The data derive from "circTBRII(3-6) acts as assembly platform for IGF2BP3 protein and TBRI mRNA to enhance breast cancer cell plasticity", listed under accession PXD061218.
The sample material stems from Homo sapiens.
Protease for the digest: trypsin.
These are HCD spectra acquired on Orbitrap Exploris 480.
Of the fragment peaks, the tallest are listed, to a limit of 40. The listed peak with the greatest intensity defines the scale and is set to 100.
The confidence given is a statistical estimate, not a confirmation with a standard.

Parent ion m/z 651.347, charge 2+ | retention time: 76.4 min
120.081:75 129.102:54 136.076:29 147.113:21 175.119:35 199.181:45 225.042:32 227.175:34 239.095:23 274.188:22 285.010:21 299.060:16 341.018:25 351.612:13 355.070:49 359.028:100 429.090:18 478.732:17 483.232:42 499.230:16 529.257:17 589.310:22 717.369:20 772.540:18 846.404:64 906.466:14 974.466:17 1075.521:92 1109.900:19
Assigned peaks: 1075.521: y(8); 846.404: y(6); 199.181: a(2); 175.119: y(1); 227.175: b(2); 589.310: y(4); 274.188: y(2); 717.369: y(5); 974.466: y(7); 529.257: y(8)-H2O^2; 478.732: y(7)-H2O^2
Top hit: LLTQEQWEVR
Confidence in the match: very strong, 99%
Chemical formula: C58H92N16O18
Species: Homo sapiens
Precursor neutral mass: 1300.679 Da